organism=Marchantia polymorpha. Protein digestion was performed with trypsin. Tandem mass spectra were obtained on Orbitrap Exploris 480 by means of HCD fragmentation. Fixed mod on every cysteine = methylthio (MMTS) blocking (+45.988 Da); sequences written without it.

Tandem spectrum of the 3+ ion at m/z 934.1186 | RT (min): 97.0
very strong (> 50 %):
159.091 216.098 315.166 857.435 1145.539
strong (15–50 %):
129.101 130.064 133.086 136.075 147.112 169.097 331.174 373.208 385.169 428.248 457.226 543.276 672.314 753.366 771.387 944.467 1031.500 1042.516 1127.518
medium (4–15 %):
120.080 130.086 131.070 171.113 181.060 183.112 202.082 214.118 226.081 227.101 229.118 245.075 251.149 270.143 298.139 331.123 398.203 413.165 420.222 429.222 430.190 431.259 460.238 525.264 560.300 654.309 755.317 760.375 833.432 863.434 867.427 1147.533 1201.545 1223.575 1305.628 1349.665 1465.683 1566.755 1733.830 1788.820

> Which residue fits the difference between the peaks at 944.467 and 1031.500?
The peaks are 87.033 apart, matching serine (S) with residue mass 87.032.

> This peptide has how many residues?
Residues: 26.

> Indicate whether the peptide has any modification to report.
Nope.

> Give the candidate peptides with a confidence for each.
SQVIDEVIQSDVENVNSSPAEENGLK
Confidence in the match: 99%

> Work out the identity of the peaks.
129.101 y1-H2O+
130.086 y1-NH3+
147.112 y1+
169.097 internal-PA
171.113 internal-GL
202.082 internal-NS
214.118 internal-NV
216.098 b2+
229.118 internal-ID
245.075 internal-DE
298.139 b3-NH3+
315.166 b3+
331.123 internal-QSD
385.169 internal-SPAE
420.222 y8-H2O++
428.248 b4+
429.222 y8++
430.190 internal-QSDV
431.259 y4+
457.226 internal-VIDE
525.264 b5-H2O+
543.276 b5+
560.300 y5+
654.309 b6-H2O+
672.314 b6+
753.366 b7-H2O+
760.375 y7+
771.387 b7+
857.435 y8+
944.467 y9+
1031.500 y10+
1127.518 y11-H2O+
1145.539 y11+
1788.820 y17+

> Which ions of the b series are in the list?
b2, b3, b4, b5, b6 and b7.

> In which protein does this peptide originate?
Uncharacterized protein (Mp_4g15120, A0AAF6BA33), residues 1281 to 1306 (other genes whose proteins hold it: 1).

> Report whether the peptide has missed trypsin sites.
No site was missed.